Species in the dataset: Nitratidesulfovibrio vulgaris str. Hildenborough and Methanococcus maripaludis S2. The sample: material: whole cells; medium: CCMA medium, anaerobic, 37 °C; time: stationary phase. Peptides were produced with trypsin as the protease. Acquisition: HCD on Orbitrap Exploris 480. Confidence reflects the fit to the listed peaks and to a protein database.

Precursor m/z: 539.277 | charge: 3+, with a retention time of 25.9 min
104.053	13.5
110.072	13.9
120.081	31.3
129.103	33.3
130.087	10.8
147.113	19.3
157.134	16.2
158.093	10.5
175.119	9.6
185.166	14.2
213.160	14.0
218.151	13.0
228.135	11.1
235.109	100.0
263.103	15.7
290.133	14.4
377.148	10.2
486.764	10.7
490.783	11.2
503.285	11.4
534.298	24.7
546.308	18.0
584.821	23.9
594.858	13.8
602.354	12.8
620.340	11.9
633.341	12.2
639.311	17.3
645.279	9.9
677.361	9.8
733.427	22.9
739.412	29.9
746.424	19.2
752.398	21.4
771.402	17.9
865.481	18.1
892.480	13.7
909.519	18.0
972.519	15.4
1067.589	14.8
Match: DFNATSAGIHVDGLAK
Reliability: confident, 99%
PTMs: none
Molecular formula: C70H110N20O24
Calculated mass: 1614.8002 Da
Share of listed intensity explained: 57%
Backbone bonds with an ion: 11 of 15
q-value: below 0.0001
From protein: HMGL-like domain protein (DVU_0398, Q72F17)
Organism: Nitratidesulfovibrio vulgaris
Stretches of unproven order: D1-F2, G8-I9, D12-L14
Peak annotations:
ion	m/z
y1	147.113
y2	218.151
y5	503.285
y6	602.354
y7	739.412
y9	909.519
y10++	490.783
y11	1067.589
y11++	534.298
y12++	584.821
y13++	620.340
y14++	677.361
b2	263.103
b3	377.148
y1-H2O	129.103
y1-NH3	130.087
a2	235.109
imm. H	110.072
imm. F	120.081